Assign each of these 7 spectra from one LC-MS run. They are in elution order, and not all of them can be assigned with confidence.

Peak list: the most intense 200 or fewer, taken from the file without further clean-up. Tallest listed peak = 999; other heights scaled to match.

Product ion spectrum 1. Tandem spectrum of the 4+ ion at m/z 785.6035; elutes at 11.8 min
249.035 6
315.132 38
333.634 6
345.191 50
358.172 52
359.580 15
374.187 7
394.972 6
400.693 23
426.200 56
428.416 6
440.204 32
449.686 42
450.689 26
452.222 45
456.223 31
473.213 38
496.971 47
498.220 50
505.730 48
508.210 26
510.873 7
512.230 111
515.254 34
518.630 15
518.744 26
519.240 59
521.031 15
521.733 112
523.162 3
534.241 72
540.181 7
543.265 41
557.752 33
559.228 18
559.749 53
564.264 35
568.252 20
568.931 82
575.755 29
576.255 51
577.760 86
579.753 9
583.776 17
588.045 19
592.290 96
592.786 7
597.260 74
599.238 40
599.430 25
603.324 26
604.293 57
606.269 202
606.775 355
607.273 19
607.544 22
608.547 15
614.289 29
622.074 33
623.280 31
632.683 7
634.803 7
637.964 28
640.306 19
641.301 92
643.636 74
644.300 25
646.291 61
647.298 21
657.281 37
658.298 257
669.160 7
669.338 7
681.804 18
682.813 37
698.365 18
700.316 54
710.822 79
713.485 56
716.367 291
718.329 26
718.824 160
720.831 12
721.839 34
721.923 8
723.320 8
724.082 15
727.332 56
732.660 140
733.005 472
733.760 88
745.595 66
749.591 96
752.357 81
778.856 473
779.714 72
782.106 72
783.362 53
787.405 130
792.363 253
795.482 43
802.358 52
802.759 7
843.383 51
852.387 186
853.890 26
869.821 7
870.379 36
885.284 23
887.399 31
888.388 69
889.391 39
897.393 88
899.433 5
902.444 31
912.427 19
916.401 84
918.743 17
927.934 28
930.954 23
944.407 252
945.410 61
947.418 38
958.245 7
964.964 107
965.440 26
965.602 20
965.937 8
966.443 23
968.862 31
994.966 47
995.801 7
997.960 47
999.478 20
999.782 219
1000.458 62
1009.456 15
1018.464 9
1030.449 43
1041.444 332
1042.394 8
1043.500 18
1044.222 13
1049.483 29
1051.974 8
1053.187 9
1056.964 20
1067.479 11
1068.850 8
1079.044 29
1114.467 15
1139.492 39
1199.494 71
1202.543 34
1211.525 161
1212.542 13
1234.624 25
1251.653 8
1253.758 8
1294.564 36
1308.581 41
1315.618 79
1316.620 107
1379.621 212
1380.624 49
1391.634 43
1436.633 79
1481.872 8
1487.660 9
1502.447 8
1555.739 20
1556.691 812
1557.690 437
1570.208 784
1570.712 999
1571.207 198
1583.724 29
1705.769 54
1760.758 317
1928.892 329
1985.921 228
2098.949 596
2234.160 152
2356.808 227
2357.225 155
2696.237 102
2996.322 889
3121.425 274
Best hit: no reliable match

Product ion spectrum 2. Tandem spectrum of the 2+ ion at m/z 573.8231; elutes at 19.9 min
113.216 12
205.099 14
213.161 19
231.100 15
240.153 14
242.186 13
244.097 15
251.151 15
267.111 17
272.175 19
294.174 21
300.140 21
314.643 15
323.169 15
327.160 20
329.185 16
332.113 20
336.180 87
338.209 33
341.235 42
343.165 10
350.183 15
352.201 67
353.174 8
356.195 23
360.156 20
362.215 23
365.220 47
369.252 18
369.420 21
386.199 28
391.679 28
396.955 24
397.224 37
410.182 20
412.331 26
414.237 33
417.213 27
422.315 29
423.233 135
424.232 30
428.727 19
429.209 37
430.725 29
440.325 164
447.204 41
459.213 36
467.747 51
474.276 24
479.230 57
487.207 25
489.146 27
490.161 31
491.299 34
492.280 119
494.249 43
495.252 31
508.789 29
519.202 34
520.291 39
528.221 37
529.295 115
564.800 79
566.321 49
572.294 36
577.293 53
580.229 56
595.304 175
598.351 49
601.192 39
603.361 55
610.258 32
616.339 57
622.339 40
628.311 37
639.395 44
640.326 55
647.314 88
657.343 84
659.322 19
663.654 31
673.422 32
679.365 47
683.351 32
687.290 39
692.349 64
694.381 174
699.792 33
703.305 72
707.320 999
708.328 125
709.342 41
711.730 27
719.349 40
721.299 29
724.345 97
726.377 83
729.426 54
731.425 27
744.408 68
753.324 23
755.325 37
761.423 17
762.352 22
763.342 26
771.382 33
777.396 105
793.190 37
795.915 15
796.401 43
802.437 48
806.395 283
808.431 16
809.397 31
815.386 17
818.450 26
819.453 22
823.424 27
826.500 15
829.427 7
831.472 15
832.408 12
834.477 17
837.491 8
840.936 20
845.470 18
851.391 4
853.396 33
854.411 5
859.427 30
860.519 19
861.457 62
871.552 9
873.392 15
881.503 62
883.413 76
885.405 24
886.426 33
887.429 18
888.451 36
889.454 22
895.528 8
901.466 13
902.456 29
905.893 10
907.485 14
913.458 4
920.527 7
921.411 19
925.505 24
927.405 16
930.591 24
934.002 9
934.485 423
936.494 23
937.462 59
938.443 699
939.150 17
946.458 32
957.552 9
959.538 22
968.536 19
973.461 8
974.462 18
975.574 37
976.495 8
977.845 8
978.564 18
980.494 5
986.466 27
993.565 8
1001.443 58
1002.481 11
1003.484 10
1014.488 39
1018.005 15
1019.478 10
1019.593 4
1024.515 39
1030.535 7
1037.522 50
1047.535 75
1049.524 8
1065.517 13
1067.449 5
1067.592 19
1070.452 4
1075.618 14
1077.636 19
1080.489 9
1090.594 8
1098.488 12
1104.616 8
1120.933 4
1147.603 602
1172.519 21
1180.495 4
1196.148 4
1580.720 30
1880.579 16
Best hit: VIKVPMMNSK (firm)
Peak labels:
| m/z | ion |
|---|---|
| 213.161 | b2 |
| 412.331 | a4 |
| 422.315 | b4-H2O |
| 440.325 | b4 |
| 459.213 | int VPMM |
| 467.747 | y8(2+) |
| 479.230 | y4 |
| 707.320 | y6 |
| 708.328 | y6 iso1 |
| 806.395 | y7 |
| 934.485 | y8 |
| 1030.535 | y9-NH3 |

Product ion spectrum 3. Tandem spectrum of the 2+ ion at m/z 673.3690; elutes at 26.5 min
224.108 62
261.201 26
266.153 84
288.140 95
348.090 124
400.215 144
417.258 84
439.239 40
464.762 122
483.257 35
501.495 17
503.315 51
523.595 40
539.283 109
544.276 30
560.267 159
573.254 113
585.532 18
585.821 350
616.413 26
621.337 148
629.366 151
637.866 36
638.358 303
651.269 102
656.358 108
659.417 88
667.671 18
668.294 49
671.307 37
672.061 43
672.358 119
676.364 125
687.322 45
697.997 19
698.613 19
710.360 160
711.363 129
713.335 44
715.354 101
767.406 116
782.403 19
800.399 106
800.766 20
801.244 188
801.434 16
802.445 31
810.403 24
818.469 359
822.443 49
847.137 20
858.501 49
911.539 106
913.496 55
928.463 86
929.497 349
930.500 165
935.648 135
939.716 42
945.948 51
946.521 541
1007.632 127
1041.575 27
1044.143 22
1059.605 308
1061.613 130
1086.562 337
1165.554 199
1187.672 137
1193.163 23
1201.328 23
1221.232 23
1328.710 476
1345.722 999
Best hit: ASQLQDSLKDLK (firm)
Peak labels:
| m/z | ion |
|---|---|
| 400.215 | b4 |
| 464.762 | y8-H2O(2+) |
| 503.315 | y4 |
| 585.821 | y10-NH3(2+) |
| 616.413 | y5 |
| 637.866 | y11(2+) |
| 801.434 | y7-NH3 |
| 818.469 | y7 |
| 929.497 | y8-NH3 |
| 930.500 | y8-NH3 iso1 |
| 946.521 | y8 |
| 1041.575 | y9-H2O |
| 1059.605 | y9 |
| 1086.562 | b10 |
| 1187.672 | y10 |

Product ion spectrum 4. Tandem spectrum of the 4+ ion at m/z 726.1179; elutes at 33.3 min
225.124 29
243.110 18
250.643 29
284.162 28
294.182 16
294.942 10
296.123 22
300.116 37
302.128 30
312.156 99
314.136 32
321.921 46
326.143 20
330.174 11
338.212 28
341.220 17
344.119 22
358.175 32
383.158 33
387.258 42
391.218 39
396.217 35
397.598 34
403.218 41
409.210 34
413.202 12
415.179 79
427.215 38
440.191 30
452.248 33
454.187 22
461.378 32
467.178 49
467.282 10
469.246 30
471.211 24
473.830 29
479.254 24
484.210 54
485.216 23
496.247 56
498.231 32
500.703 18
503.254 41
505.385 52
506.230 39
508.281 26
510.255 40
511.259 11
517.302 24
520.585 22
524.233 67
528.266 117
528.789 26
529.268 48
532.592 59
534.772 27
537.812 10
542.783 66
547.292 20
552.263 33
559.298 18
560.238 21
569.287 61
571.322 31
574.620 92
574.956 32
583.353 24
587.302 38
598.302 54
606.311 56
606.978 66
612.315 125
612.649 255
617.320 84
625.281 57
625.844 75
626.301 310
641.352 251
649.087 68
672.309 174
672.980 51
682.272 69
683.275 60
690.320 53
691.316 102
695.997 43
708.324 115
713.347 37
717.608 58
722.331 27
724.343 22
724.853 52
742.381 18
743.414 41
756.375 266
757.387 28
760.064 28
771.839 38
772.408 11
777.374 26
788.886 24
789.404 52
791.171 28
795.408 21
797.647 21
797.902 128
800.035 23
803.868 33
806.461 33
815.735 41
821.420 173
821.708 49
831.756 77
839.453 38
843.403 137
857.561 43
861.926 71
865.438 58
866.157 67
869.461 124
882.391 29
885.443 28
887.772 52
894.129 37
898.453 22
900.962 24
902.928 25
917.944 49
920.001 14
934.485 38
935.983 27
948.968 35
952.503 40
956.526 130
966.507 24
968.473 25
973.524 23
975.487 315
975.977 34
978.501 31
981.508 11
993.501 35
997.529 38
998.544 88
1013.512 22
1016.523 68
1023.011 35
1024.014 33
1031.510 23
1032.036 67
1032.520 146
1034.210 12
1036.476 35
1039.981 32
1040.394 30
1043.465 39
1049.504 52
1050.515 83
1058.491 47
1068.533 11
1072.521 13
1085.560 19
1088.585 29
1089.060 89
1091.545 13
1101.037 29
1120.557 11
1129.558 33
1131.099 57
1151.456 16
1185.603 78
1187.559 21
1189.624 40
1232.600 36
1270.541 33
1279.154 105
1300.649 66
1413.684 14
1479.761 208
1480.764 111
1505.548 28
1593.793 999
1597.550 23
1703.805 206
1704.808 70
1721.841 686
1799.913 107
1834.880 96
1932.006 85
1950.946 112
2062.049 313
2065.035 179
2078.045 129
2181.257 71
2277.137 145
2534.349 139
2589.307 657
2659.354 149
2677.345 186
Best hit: [Glu->pyro-Glu]-EISPDTTLLDLQNNDISELRKDDFK (tentative)
Peak labels:
| m/z | ion |
|---|---|
| 225.124 | b2 |
| 284.162 | a3 |
| 294.182 | y2 |
| 296.123 | int PDT-H2O |
| 312.156 | b3 |
| 314.136 | int PDT |
| 344.119 | int NND |
| 409.210 | b4 |
| 413.202 | int ISPD |
| 506.230 | b5-H2O |
| 524.233 | b5 |
| 528.266 | int PDTTL |
| 529.268 | int PDTTL iso1 |
| 574.620 | y14(3+) |
| 574.956 | y14(3+) iso1 |
| 612.315 | y15(3+) |
| 612.649 | y15(3+) iso1 |
| 617.320 | y10-NH3(2+) |
| 625.281 | b6 |
| 625.844 | y10(2+) |
| 641.352 | int PDTTLL |
| 708.324 | b7-H2O |
| 788.886 | y13-NH3(2+) |
| 821.420 | b8-H2O |
| 831.756 | b22(3+) |
| 934.485 | b9-H2O |
| 952.503 | b9 |
| 975.487 | y16(2+) |
| 1023.011 | y17-H2O(2+) |
| 1032.036 | y17(2+) |
| 1049.504 | b10-H2O |
| 1088.585 | y18(2+) |
| 1120.557 | y9-NH3 |
| 1189.624 | b21(2+) |
| 1479.761 | y12 |
| 1480.764 | y12 iso1 |
| 1593.793 | y13 |
| 1721.841 | y14 |
| 1834.880 | b17-NH3 |
| 2659.354 | y23-H2O |
| 2677.345 | y23 |

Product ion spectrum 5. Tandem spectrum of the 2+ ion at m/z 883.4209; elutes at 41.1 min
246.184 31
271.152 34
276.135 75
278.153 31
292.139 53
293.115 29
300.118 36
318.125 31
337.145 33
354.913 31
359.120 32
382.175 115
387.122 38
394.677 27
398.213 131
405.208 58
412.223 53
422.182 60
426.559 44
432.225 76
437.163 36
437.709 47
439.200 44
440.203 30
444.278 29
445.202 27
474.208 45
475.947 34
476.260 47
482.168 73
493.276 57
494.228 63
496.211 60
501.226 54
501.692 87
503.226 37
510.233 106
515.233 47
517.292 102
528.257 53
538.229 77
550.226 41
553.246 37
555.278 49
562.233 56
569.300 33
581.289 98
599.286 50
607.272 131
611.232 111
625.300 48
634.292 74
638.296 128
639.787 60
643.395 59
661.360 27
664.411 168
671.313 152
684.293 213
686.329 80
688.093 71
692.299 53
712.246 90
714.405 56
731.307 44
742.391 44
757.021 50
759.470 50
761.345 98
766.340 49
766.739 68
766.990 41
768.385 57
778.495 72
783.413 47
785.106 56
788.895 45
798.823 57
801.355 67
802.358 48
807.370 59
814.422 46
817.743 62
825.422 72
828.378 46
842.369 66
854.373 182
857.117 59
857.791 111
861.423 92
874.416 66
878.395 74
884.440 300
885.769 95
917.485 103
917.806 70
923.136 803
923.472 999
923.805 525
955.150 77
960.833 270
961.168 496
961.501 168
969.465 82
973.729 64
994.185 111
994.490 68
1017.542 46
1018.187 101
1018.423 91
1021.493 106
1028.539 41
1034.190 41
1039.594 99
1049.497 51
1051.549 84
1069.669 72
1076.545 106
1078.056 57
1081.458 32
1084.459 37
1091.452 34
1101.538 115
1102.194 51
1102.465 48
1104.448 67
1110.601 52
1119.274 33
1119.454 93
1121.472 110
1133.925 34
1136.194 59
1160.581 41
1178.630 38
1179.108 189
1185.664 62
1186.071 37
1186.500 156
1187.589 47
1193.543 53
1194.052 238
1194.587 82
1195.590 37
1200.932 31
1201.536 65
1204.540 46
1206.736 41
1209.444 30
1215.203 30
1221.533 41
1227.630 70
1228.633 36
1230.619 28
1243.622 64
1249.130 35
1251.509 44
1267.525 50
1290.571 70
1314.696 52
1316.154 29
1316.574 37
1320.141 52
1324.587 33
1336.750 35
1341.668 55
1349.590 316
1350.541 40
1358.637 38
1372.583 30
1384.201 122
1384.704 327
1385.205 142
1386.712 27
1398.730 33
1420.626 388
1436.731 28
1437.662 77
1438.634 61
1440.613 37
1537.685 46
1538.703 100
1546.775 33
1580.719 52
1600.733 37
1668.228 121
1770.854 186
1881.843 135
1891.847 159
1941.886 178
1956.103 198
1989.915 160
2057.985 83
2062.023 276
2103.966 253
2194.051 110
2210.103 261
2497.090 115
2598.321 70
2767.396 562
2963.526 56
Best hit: AYFQQYGC[Carbamidomethyl]TFTAVIP (good)
Peak labels:
| m/z | ion |
|---|---|
| 382.175 | b3 |
| 510.233 | b4 |
| 638.296 | b5 |
| 801.355 | b6 |
| 802.358 | b6 iso1 |
| 874.416 | precursor-H2O(2+) |
| 1091.452 | a9 |
| 1119.454 | b9 |
| 1350.541 | b11-NH3 |
| 1537.685 | b13 |

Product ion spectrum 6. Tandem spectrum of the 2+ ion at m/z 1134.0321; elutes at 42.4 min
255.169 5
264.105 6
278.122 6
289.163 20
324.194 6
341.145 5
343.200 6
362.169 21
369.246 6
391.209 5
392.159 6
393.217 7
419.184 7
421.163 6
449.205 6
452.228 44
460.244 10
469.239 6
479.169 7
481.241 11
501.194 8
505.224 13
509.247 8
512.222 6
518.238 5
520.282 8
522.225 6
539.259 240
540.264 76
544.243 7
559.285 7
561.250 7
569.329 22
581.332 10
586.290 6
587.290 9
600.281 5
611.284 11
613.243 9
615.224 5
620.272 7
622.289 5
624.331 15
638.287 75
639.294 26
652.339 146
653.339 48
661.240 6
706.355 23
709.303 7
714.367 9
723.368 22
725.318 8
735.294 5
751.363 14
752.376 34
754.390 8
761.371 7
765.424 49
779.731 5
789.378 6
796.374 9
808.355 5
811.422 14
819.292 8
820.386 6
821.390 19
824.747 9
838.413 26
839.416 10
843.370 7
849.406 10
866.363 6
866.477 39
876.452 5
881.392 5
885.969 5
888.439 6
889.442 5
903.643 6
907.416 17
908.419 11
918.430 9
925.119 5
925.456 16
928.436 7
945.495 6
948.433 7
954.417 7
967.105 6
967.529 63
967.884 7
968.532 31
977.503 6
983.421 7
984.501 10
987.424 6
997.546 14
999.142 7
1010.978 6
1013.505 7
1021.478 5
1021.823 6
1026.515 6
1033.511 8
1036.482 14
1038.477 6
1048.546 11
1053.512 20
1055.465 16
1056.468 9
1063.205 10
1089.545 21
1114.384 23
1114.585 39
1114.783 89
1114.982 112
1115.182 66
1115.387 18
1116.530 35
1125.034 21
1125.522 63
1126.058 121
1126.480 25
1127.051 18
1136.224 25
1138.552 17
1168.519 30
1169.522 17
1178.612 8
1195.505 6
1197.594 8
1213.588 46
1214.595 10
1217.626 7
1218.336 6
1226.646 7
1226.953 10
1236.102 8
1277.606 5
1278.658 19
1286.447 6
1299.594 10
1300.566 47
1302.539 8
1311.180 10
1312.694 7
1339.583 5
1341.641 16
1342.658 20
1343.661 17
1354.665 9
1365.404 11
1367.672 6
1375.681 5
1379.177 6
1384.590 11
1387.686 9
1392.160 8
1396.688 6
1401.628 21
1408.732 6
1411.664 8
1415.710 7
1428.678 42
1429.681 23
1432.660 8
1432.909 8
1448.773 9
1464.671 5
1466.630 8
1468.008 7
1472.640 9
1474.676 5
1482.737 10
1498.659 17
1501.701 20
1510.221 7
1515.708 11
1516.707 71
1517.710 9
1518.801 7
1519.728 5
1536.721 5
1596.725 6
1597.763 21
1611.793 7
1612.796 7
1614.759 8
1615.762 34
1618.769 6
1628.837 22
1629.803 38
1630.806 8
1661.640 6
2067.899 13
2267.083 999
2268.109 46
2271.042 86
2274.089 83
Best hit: VFDFELSSQDMTTLLSYNR picked at isotope +1 (fair); alternatively VFDFELSSQ[Deamidated]DMTTLLSYNR (speculative)
The extra dalton could be deamidation or an isotope peak.
Peak labels for the first candidate:
| m/z | ion |
|---|---|
| 289.163 | y2 |
| 362.169 | b3 |
| 452.228 | y3 |
| 509.247 | b4 |
| 522.225 | y4-NH3 |
| 539.259 | y4 |
| 540.264 | y4 iso1 |
| 620.272 | b5-H2O |
| 638.287 | b5 |
| 639.294 | b5 iso1 |
| 652.339 | y5 |
| 653.339 | y5 iso1 |
| 723.368 | a6 |
| 751.363 | b6 |
| 765.424 | y6 |
| 820.386 | b7-H2O |
| 821.390 | b7-H2O iso1 |
| 838.413 | b7 |
| 839.416 | b7 iso1 |
| 866.477 | y7 |
| 907.416 | b8-H2O |
| 908.419 | b8-H2O iso1 |
| 967.529 | y8 |
| 968.532 | y8 iso1 |
| 1036.482 | b9-NH3 |
| 1125.034 | precursor-NH3(2+) |
| 1168.519 | b10 |
| 1169.522 | b10 iso1 |
| 1213.588 | y10 |
| 1214.595 | y10 iso1 |
| 1341.641 | y11 |
| 1411.664 | y12-NH3 |
| 1428.678 | y12 |
| 1429.681 | y12 iso1 |
| 1498.659 | y13-NH3 |
| 1515.708 | y13 |
| 1516.707 | y13 iso1 |
| 1517.710 | y13 iso2 |
| 1596.725 | b14-H2O |
| 1611.793 | y14-NH3 |
| 1612.796 | y14-NH3 iso1 |
| 1614.759 | b14 |
| 1615.762 | b14 iso1 |

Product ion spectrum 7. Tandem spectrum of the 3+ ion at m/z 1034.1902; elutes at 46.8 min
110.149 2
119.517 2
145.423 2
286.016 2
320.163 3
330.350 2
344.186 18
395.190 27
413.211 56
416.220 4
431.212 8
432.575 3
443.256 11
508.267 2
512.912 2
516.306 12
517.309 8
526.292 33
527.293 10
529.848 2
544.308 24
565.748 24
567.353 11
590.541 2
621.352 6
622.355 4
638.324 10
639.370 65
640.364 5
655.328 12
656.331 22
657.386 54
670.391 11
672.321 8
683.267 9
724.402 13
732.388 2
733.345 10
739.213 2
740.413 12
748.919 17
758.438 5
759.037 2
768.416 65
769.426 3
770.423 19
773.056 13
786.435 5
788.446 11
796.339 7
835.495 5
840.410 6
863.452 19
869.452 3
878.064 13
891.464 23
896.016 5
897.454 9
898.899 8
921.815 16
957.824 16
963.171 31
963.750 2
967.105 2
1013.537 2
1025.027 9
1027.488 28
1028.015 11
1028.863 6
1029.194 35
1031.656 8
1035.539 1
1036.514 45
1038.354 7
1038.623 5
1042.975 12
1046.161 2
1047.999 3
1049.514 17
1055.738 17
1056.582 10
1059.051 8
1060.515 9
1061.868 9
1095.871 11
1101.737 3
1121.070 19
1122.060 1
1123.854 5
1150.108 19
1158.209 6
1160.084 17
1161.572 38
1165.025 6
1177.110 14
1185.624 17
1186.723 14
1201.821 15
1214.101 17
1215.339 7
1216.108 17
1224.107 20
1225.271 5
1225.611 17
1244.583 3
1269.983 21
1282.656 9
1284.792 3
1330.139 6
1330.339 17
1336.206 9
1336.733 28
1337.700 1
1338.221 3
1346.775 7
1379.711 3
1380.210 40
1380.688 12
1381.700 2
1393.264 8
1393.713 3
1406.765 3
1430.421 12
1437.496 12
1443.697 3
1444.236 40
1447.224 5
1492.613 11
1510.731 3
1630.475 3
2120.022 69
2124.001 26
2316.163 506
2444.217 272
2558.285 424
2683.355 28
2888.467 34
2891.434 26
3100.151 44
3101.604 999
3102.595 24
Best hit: TIESILEP[Oxidation]VAQ[Ammonia-loss]QISHLVIMHEEGEVDGK (speculative); alternatively TIESILEPVAQ[Ammonia-loss]QISHLVIM[Oxidation]HEEGEVDGK (speculative); alternatively TIESILEPVAQQ[Ammonia-loss]ISHLVIM[Oxidation]HEEGEVDGK (speculative)
The peaks do not settle the modification site.
Peak labels for the first candidate:
| m/z | ion |
|---|---|
| 344.186 | b3 |
| 413.211 | b4-H2O |
| 431.212 | b4 |
| 516.306 | a5 |
| 517.309 | a5 iso1 |
| 526.292 | b5-H2O |
| 527.293 | b5-H2O iso1 |
| 544.308 | b5 |
| 565.748 | y10(2+) |
| 639.370 | b6-H2O |
| 657.386 | b6 |
| 733.345 | y7 |
| 758.438 | a7 |
| 768.416 | b7-H2O |
| 769.426 | b7-H2O iso1 |
| 786.435 | b7 |
| 840.410 | y15(2+) |
| 1214.101 | y22-NH3(2+) |
| 2444.217 | y22 |
| 2683.355 | b24 |

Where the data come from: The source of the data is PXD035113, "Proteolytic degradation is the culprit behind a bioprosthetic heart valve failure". The sample derives from Homo sapiens. Proteins were digested with trypsin. Instrument used: maXis.